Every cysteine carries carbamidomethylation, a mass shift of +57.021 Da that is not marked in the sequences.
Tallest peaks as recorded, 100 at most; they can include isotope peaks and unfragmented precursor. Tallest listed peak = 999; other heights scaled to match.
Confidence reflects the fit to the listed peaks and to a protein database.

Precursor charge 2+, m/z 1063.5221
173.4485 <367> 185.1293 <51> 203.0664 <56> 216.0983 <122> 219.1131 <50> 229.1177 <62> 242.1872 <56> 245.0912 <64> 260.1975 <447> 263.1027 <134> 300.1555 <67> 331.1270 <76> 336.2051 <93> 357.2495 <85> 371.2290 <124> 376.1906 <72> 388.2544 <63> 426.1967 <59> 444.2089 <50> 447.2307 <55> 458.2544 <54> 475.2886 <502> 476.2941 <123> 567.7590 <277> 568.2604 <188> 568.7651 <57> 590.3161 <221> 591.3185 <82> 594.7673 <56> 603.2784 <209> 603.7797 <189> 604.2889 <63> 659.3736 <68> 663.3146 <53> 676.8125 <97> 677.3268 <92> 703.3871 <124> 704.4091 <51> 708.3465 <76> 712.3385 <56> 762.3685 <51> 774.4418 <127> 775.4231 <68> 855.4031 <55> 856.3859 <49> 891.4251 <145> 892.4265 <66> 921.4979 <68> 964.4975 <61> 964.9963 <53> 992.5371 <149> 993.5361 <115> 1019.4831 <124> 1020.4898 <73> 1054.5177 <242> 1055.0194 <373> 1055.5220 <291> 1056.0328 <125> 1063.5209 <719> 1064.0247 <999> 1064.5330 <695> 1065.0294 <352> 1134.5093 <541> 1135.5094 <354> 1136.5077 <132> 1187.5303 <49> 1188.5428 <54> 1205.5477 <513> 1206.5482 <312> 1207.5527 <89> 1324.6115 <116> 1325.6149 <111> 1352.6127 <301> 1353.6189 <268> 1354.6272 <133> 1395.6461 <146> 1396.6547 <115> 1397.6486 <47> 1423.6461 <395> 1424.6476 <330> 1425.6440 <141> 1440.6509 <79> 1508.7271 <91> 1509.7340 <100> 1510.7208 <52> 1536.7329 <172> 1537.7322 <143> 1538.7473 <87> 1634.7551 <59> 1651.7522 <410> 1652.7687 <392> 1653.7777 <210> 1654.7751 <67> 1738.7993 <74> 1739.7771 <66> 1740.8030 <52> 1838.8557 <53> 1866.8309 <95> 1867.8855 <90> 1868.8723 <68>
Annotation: 260.1975 = y2 +LK; 388.2544 = y3 +Q; 475.2886 = y4 +S; 590.3161 = y5 +D; 703.3871 = y6 +L; 774.4418 = y7 +A; 921.4979 = y8 +F; 992.5371 = y9 +A; 263.1027 = b2 +[Acetyl]-YG; 376.1906 = b3 +I; 762.3685 = b6 +TRE; 891.4251 = b7 +E; 1019.4831 = b8 +Q; 1134.5093 = b9 +D; 567.7590 = b9++; 1205.5477 = b10 +A; 603.2784 = b10++; 1352.6127 = b11 +F; 676.8125 = b11++; 1423.6461 = b12 +A; 712.3385 = b12++; 1536.7329 = b13 +L; 1651.7522 = b14 +D; 1738.7993 = b15 +S; 1866.8309 = b16 +Q; 242.1872 = y2-H2O; 371.2290 = y3-NH3; 458.2544 = y4-NH3; 245.0912 = b2-H2O; 1187.5303 = b10-H2O; 1188.5428 = b10-NH3; 594.7673 = b10-NH3++; 1634.7551 = b14-NH3; 1324.6115 = a11; 1838.8557 = a16; 1054.5177 = parent-H2O++; 1055.0194 = parent-NH3++; 1063.5209 = parent++; 185.1293 = internal-AL; 203.0664 = internal-DS; 216.0983 = internal-SQ; 219.1131 = internal-AF; 229.1177 = internal-LD; 300.1555 = internal-ALD; 331.1270 = internal-DSQ; 444.2089 = internal-LDSQ; 476.2941 = y4 13C; 568.2604 = b9++ 13C; 568.7651 = b9++ 13C2; 591.3185 = y5 13C; 603.7797 = b10++ 13C; 892.4265 = b7 13C; 993.5361 = y9 13C; 1020.4898 = b8 13C; 1055.5220 = parent-NH3++ 13C; 1056.0328 = parent-NH3++ 13C2; 1064.0247 = parent++ 13C; 1064.5330 = parent++ 13C2; 1065.0294 = parent++ 13C3; 1135.5094 = b9 13C; 1136.5077 = b9 13C2; 1206.5482 = b10 13C; 1207.5527 = b10 13C2; 1325.6149 = a11 13C; 1353.6189 = b11 13C; 1354.6272 = b11 13C2; 1424.6476 = b12 13C; 1425.6440 = b12 13C2; 1537.7322 = b13 13C; 1538.7473 = b13 13C2; 1652.7687 = b14 13C; 1653.7777 = b14 13C2; 1654.7751 = b14 13C3
Leading candidate: [Acetyl]-YGITREEQDAFALDSQLK [85%]
Mods: acetylation on the N-terminus | Chemical formula: C93H144N24O33 | Matched intensity: 86% | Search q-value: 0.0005 | From protein: Acetyl-CoA C-acetyltransferase (atoB, D5RE94) | Residues: 169-186 | Neutral mass: 2125.030 Da

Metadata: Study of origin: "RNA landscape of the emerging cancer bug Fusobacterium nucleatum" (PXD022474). Taxon: Fusobacterium nucleatum subsp. nucleatum ATCC 23726. The study maps the RNA landscape of Fusobacterium nucleatum and tests the regulatory sRNA FoxI by proteomics. Total protein or outer membrane fractions were analysed from bacteria carrying an empty vector, a FoxI overexpression plasmid, or a plasmid expressing the mutant FoxI-3C, with a gel region of interest analysed. Recorded for this sample: strain: ATCC 23726. enzyme=trypsin. Spectra were acquired by HCD fragmentation; the instrument was Orbitrap Fusion.